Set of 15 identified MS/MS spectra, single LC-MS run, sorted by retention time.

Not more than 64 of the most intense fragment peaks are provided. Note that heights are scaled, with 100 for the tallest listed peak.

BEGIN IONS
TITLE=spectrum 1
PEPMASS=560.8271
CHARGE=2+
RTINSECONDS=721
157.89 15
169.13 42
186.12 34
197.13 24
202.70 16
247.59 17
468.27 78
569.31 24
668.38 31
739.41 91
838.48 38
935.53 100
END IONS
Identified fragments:
- 169.13: internal PV-CO
- 186.12: b2
- 197.13: internal PV
- 468.27: y9^2
- 569.31: y5
- 668.38: y6
- 739.41: y7
- 838.48: y8
- 935.53: y9
Best candidate: GKPVAVVGHEK
Conf.: secure, 99%
Intensity explained: 91%
Order not fixed by the main ion series: G1-K2, V7-K11

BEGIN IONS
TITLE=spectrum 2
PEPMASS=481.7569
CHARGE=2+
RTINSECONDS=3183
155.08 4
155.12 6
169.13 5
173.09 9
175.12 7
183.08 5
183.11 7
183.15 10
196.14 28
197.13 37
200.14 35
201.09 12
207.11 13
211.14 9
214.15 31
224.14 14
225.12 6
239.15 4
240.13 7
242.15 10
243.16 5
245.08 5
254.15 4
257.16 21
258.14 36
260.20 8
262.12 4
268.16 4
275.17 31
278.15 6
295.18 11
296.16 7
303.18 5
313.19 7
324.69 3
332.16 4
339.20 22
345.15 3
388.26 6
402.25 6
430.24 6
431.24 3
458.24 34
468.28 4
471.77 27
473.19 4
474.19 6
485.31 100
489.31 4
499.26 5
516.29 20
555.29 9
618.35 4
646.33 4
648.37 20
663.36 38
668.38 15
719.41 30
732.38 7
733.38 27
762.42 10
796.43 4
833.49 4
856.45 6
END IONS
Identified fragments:
- 173.09: a2
- 175.12: y1
- 183.08: b2-H2O
- 201.09: b2
- 303.18: y2
- 402.25: y3
- 499.26: y4-NH3
- 516.29: y4
- 646.33: y5-NH3
- 663.36: y5
- 762.42: y6
Best candidate: EAVFNVQR
Conf.: probable, 90%
Intensity explained: 14%
Order not fixed by the main ion series: E1-A2
Looks chimeric with: QLAYPIQK, charge 2, m/z 480.78; its peaks: b2 242.15, y2 275.17, b3 313.19, y3 388.26, y4 485.31, y5 648.37, y6 719.41

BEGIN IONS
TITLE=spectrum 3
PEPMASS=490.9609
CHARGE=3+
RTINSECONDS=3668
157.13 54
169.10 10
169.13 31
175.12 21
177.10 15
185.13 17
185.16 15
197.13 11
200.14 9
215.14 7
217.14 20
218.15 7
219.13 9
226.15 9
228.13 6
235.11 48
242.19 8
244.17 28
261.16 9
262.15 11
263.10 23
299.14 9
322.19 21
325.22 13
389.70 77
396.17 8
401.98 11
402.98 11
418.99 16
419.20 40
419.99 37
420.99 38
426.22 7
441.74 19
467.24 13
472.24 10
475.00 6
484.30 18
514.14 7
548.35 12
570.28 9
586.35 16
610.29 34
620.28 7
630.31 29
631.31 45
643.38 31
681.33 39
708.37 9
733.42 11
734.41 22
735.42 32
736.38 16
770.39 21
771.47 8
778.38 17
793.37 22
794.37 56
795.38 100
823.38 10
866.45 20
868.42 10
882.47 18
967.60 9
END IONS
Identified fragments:
- 200.14: y2-H2O
- 218.15: y2
- 235.11: a2
- 263.10: b2
- 322.19: y6^2
- 484.30: y9^2
- 548.35: y10^2
- 643.38: y6
- 771.47: y7
- 967.60: y9
Best candidate: DFIKPVKPNTIAK
Conf.: probable, 90%
Intensity explained: 14%
Order not fixed by the main ion series: D1-F2, P5-V6, P8-I11, A12-K13

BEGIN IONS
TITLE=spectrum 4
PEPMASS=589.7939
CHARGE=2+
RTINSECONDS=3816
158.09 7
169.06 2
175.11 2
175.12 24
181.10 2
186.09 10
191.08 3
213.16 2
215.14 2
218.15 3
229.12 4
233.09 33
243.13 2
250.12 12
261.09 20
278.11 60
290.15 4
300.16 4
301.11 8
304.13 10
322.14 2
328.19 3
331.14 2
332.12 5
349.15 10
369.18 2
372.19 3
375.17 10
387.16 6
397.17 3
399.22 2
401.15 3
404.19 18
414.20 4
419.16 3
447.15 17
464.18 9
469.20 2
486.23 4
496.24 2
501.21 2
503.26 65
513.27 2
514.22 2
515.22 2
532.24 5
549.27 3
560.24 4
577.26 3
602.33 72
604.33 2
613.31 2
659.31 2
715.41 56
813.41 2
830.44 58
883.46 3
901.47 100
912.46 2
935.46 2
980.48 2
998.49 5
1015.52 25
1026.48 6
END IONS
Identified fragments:
- 158.09: y1-NH3
- 175.12: y1
- 186.09: internal NA
- 213.16: internal LV
- 229.12: internal DL
- 250.12: a2
- 261.09: b2-NH3
- 278.11: b2
- 290.15: y2
- 300.16: internal ADL
- 301.11: internal NAD
- 328.19: internal DLV
- 331.14: b3-H2O
- 332.12: b3-NH3
- 349.15: b3
- 387.16: y3-NH3
- 399.22: internal ADLV
- 404.19: y3
- 414.20: internal NADL
- 447.15: b4-NH3
- 464.18: b4
- 486.23: y4-NH3
- 503.26: y4
- 549.27: a5
- 560.24: b5-NH3
- 577.26: b5
- 602.33: y5
- 715.41: y6
- 813.41: y7-NH3
- 830.44: y7
- 883.46: y8-H2O
- 901.47: y8
- 998.49: y9-NH3
- 1015.52: y9
Best candidate: YNADLVVNDR
Conf.: secure, 99%
Intensity explained: 84%
Order not fixed by the main ion series: none

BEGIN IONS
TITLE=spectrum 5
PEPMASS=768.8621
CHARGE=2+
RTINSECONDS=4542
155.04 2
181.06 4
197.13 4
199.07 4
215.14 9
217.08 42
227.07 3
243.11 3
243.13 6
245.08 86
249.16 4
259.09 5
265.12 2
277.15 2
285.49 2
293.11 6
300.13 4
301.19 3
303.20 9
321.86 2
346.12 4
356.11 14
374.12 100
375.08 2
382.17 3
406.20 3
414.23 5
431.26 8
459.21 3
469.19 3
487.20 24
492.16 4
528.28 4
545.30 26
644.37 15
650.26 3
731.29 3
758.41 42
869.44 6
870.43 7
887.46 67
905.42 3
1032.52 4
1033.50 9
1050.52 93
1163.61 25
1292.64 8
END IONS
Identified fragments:
- 215.14: internal EL-CO
- 217.08: a2
- 227.07: b2-H2O
- 243.11: internal NQ
- 243.13: internal EL
- 245.08: b2
- 249.16: internal LY-CO
- 259.09: internal EE
- 265.12: internal YE-CO
- 277.15: internal LY
- 293.11: internal YE
- 300.13: internal NQG
- 303.20: y3
- 346.12: a3
- 356.11: b3-H2O
- 374.12: b3
- 406.20: internal ELY
- 414.23: y4-NH3
- 431.26: y4
- 459.21: a4
- 469.19: b4-H2O
- 487.20: b4
- 528.28: y5-NH3
- 545.30: y5
- 644.37: y6
- 650.26: b5
- 758.41: y7
- 869.44: y8-H2O
- 870.43: y8-NH3
- 887.46: y8
- 1032.52: y9-H2O
- 1033.50: y9-NH3
- 1050.52: y9
- 1163.61: y10
- 1292.64: y11
Best candidate: DEELYENVNQGVK
Conf.: secure, 99%
Intensity explained: 95%
Order not fixed by the main ion series: D1-E2, G11-K13

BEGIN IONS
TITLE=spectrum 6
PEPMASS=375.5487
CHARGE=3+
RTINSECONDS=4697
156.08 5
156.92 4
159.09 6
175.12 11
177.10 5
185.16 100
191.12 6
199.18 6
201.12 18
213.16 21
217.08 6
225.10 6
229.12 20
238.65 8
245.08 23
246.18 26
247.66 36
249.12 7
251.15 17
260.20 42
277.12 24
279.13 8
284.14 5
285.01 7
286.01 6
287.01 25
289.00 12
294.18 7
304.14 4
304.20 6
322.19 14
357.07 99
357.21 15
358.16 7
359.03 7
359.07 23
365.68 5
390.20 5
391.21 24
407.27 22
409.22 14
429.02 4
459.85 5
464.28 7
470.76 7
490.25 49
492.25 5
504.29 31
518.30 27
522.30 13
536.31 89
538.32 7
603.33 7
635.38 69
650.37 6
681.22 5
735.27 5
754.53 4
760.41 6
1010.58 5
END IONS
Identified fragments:
- 246.18: y2
- 322.19: b3
- 357.21: y3-H2O
- 358.16: internal LDE
- 391.21: b4-H2O
- 409.22: b4
- 470.76: y8^2
- 490.25: y4
- 504.29: b5-H2O
- 518.30: y9-H2O^2
- 522.30: b5
- 603.33: y5
Best candidate: ALHSILDEVK
Conf.: secure, 99%
Intensity explained: 22%
Order not fixed by the main ion series: A1-L2, D7-E8, V9-K10

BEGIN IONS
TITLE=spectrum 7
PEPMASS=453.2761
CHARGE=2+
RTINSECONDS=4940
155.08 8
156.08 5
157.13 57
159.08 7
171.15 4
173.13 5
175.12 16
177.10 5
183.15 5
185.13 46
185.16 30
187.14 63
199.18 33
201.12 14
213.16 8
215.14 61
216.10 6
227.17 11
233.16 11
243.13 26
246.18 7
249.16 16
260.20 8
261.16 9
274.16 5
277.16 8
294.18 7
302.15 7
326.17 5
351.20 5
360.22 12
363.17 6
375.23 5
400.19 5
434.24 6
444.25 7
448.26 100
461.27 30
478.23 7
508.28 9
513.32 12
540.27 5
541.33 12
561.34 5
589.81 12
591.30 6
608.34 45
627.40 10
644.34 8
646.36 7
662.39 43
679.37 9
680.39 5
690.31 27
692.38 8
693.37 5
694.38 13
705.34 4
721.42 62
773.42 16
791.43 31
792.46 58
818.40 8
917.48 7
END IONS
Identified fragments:
- 157.13: a2
- 185.13: b2
- 246.18: y2
- 360.22: y3
- 363.17: internal FTN
- 444.25: y4-NH3
- 461.27: y4
- 591.30: y5-NH3
- 608.34: y5
- 721.42: y6
- 792.46: y7
Best candidate: IALFTNVK
Conf.: secure, 99%
Intensity explained: 30%
Order not fixed by the main ion series: V7-K8
Looks chimeric with: IETLPGFK, charge 2, m/z 452.76; its peaks: b2 243.13, y2 294.18, y3 351.20, y4 448.26, y5 561.34, y6 662.39, y7 791.43

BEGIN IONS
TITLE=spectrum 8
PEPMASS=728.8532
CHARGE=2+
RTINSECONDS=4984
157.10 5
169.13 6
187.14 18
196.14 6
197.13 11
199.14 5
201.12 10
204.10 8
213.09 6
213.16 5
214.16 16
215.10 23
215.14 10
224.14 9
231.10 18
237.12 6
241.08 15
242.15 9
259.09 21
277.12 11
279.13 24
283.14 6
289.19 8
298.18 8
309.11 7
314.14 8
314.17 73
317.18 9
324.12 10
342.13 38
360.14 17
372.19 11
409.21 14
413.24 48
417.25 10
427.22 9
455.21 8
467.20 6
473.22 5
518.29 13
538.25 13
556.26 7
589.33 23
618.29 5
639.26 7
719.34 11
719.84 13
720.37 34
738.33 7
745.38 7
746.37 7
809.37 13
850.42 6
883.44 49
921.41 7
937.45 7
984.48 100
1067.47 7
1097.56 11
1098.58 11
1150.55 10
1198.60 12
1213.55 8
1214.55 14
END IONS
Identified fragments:
- 187.14: internal TI-CO
- 197.13: internal TI-H2O
- 201.12: y2-NH3
- 215.14: internal TI
- 231.10: a2
- 241.08: b2-H2O
- 259.09: b2
- 289.19: y3
- 342.13: b3-H2O
- 360.14: b3
- 372.19: internal ATQA
- 417.25: y4
- 455.21: b4-H2O
- 467.20: internal TYMA
- 473.22: b4
- 518.29: y5
- 556.26: b5-H2O
- 589.33: y6
- 719.84: p-H2O^2
- 720.37: y7
- 883.44: y8
- 921.41: b8-H2O
- 984.48: y9
- 1097.56: y10
- 1198.60: y11
Best candidate: EETITYMATQAAK
Conf.: secure, 99%
Intensity explained: 51%
Order not fixed by the main ion series: A11-K13

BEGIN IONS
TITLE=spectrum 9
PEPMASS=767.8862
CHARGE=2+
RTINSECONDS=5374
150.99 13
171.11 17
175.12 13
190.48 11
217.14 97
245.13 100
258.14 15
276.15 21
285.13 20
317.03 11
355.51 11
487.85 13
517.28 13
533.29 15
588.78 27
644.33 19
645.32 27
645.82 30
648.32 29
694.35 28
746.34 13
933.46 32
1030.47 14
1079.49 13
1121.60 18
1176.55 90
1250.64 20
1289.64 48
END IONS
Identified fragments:
- 175.12: y1
- 285.13: b2
- 517.28: y5
- 694.35: y13^2
- 1121.60: y11
- 1250.64: y12
Best candidate: FHEGYSVVVGVGER
Conf.: probable, 90%
Intensity explained: 14%
Order not fixed by the main ion series: G4-V9, G10-E13
Looks chimeric with: MLIGGEWVDKEEK, charge 2, m/z 767.38; its peaks: b2 245.13, y2 276.15, y4 533.29, y5 648.32, y10 1176.55, y11 1289.64

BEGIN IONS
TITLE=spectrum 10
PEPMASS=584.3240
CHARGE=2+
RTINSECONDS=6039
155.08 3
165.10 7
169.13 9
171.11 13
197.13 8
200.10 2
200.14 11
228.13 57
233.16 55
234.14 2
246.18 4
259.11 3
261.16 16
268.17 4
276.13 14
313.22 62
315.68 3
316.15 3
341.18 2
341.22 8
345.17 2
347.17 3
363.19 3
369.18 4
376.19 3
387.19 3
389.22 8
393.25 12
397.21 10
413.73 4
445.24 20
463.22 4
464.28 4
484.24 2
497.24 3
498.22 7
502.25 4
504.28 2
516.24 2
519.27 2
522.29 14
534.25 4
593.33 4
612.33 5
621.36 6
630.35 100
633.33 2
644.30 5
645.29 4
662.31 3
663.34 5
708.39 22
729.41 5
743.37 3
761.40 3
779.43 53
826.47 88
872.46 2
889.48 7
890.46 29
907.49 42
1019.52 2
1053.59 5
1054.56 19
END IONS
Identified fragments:
- 233.16: a2
- 246.18: y2
- 261.16: b2
- 316.15: internal SVE
- 347.17: internal FQA
- 376.19: internal VEF
- 387.19: internal ASVE
- 389.22: b3
- 393.25: y3
- 445.24: y8-H2O^2
- 463.22: internal SVEF
- 504.28: y4-H2O
- 519.27: y9-NH3^2
- 522.29: y4
- 621.36: y5
- 708.39: y6
- 779.43: y7
- 889.48: y8-H2O
- 890.46: y8-NH3
- 907.49: y8
- 1054.56: y9
Best candidate: IFQASVEFVK
Conf.: secure, 99%
Intensity explained: 40%
Order not fixed by the main ion series: V9-K10
Looks chimeric with: IGGIPVPGIESK, charge 2, m/z 583.84; its peaks: b2 171.11, b3 228.13, y2 234.14, b4 341.22, y3 363.19, y6 630.35, y7 729.41, y8 826.47, y11 1053.59

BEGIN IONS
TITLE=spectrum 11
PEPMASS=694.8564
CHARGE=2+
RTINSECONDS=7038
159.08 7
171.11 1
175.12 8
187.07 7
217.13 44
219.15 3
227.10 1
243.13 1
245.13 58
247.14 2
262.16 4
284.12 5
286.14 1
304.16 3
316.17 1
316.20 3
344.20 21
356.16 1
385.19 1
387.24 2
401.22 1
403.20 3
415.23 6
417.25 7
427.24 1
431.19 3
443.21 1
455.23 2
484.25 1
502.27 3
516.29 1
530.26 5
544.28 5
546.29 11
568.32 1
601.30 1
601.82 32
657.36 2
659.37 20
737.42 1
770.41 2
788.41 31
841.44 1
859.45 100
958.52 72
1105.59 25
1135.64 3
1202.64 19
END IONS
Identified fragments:
- 159.08: a2
- 171.11: internal VA
- 175.12: y1
- 187.07: b2
- 217.13: internal PF-CO
- 219.15: internal FV-CO
- 227.10: internal EP
- 243.13: internal EI
- 245.13: internal PF
- 247.14: internal FV
- 284.12: b3
- 304.16: y2
- 344.20: internal PFV
- 403.20: a4
- 415.23: internal PFVA
- 417.25: y3
- 431.19: b4
- 443.21: internal AEIE
- 530.26: b5
- 544.28: internal PFVAE
- 546.29: y4
- 601.30: b6
- 601.82: y10^2
- 657.36: internal PFVAEI
- 659.37: y5
- 770.41: y6-H2O
- 788.41: y6
- 841.44: y7-H2O
- 859.45: y7
- 958.52: y8
- 1105.59: y9
- 1202.64: y10
Best candidate: GEPFVAEIEIER
Conf.: secure, 99%
Intensity explained: 95%
Order not fixed by the main ion series: G1-E2

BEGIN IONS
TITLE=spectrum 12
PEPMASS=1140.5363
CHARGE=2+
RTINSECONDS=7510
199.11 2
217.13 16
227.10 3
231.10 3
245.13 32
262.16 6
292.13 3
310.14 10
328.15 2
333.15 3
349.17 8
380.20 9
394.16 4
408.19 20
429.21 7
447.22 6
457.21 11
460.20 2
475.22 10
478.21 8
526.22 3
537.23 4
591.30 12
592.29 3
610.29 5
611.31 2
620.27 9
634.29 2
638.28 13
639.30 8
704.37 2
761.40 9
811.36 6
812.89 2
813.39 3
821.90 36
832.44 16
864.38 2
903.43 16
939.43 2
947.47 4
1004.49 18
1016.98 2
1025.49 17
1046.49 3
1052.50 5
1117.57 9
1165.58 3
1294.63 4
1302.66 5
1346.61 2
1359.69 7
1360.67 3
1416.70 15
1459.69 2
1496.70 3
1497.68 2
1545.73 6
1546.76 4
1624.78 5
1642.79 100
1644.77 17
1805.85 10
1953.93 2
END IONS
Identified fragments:
- 199.11: internal TP
- 217.13: internal PF-CO
- 227.10: internal PE
- 231.10: b2
- 245.13: internal PF
- 310.14: b3-H2O
- 328.15: b3
- 349.17: y3
- 408.19: internal PFY
- 447.22: a4
- 457.21: b4-H2O
- 460.20: y4-H2O
- 475.22: b4
- 478.21: y4
- 526.22: internal PEGGGQ
- 537.23: internal FYPE
- 591.30: y5
- 610.29: a5
- 620.27: b5-H2O
- 634.29: internal PFYPE
- 638.28: b5
- 761.40: y7
- 812.89: y17-H2O^2
- 813.39: y17-NH3^2
- 821.90: y17^2
- 832.44: y8
- 864.38: b7
- 903.43: y18^2
- 947.47: y9
- 1004.49: y10
- 1016.98: y20-NH3^2
- 1025.49: y20^2
- 1117.57: y11
- 1302.66: y13
- 1416.70: y15
- 1545.73: y16
- 1624.78: y17-H2O
- 1642.79: y17
- 1805.85: y18
Best candidate: ETPFYPEGGGQIGDAGIIESDK
Conf.: secure, 99%
Intensity explained: 81%
Order not fixed by the main ion series: E1-T2, G10-Q11, G16-I17, S20-K22

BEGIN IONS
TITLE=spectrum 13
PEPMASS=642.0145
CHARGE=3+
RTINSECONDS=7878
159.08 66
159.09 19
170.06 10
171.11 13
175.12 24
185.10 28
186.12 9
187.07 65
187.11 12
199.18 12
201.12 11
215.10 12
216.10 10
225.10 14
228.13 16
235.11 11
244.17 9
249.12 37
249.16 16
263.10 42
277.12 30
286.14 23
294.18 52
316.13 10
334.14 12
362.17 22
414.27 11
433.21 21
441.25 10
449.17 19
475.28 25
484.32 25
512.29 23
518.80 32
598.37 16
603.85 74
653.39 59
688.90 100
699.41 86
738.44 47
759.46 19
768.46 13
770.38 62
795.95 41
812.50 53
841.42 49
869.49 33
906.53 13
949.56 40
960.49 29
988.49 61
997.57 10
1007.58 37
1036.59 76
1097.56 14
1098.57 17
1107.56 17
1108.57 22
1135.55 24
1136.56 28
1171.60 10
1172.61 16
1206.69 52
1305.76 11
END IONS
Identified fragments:
- 159.08: a2
- 171.11: internal VA
- 175.12: y1
- 187.07: b2
- 187.11: internal DV-CO
- 201.12: internal IS
- 215.10: internal DV
- 225.10: internal SH
- 228.13: internal AVG
- 235.11: internal FD-CO
- 249.12: internal EF-CO
- 263.10: internal FD
- 277.12: internal EF
- 286.14: internal DVA
- 316.13: b3-H2O
- 334.14: b3
- 362.17: internal FDV
- 433.21: internal FDVA
- 449.17: b4
- 475.28: y8^2
- 484.32: y4
- 518.80: y9^2
- 598.37: y5
- 603.85: y11^2
- 653.39: y12^2
- 688.90: y13^2
- 699.41: y6
- 738.44: y14^2
- 795.95: y15^2
- 812.50: y7
- 869.49: y16^2
- 949.56: y8
- 1036.59: y9
- 1206.69: y11
- 1305.76: y12
Best candidate: GEFDVAVGISHITNPLVR
Conf.: secure, 99%
Intensity explained: 65%
Order not fixed by the main ion series: G1-E2, G8-I9, P15-V17

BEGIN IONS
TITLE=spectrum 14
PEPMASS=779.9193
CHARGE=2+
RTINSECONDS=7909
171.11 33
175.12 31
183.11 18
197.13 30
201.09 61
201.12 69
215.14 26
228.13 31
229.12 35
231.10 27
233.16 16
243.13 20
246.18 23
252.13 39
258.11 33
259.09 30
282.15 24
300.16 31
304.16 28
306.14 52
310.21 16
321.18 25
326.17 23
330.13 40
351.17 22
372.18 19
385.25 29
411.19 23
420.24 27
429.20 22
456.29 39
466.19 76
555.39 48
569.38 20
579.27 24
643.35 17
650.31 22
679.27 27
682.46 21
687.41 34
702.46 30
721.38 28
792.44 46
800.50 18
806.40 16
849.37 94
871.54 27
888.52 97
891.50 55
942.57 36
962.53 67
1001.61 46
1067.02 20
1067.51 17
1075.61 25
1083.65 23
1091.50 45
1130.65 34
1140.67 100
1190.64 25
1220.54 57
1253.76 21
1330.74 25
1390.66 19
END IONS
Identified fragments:
- 201.12: a2
- 229.12: b2
- 246.18: y2
- 282.15: b3-H2O
- 300.16: b3
- 310.21: internal PLV
- 330.13: internal AEE
- 372.18: internal EEL
- 411.19: b4-H2O
- 429.20: b4
- 555.39: y5
- 702.46: y6
- 888.52: y8
- 1001.61: y9
- 1130.65: y10
- 1330.74: y12
Best candidate: EVAEELGEFPLVVK
Conf.: secure, 99%
Intensity explained: 26%
Order not fixed by the main ion series: E1-V2, G7-E8, P10-V12, V13-K14

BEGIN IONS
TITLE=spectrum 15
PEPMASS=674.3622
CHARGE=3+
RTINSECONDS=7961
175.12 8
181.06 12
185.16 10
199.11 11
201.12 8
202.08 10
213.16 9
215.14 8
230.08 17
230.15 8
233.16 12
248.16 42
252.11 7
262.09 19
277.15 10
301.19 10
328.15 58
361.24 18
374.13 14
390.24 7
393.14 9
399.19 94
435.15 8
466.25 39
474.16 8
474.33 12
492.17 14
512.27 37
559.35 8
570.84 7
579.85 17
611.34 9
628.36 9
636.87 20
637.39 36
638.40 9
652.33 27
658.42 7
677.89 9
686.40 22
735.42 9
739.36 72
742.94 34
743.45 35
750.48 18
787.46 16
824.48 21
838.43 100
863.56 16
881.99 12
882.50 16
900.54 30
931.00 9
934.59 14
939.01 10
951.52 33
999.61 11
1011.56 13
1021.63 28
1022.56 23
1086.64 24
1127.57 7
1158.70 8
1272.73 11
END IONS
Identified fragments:
- 230.15: y2-H2O
- 248.16: y2
- 361.24: y3
- 374.13: b4
- 390.24: internal LIY
- 393.14: internal NDY
- 474.33: y4
- 570.84: y10-H2O^2
- 579.85: y10^2
- 628.36: y11-NH3^2
- 636.87: y11^2
- 637.39: y5
- 677.89: y12-NH3^2
- 686.40: y12^2
- 742.94: y13^2
- 743.45: y13^2 iso1
- 750.48: y6
- 824.48: y14^2
- 863.56: y7
- 881.99: y15^2
- 882.50: y15^2 iso1
- 934.59: y8
- 939.01: y16^2
- 1021.63: y9
- 1158.70: y10
- 1272.73: y11
Best candidate: GSNDYLVNHSALIYLITK
Conf.: secure, 99%
Intensity explained: 36%
Order not fixed by the main ion series: G1-S2, T17-K18
Looks chimeric with: NM[+15.9949]SVLEVAELVK, charge 2, m/z 674.36; its peaks: b2 262.09, y5 559.35, y6 658.42, y7 787.46, y8 900.54, y9 999.61, y10 1086.64

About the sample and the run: Sample organism: Aquifex aeolicus. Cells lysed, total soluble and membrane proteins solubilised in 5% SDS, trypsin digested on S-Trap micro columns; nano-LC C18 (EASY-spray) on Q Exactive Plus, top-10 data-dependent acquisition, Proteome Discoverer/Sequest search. Sample conditions: strain: VF5; material: cells; medium: SME mineral medium with thiosulfate under H2/CO2; time: late exponential phase; extract: total protein extract (5% SDS), S-Trap digestion. For digestion, trypsin was used. Tandem mass spectra were obtained by HCD.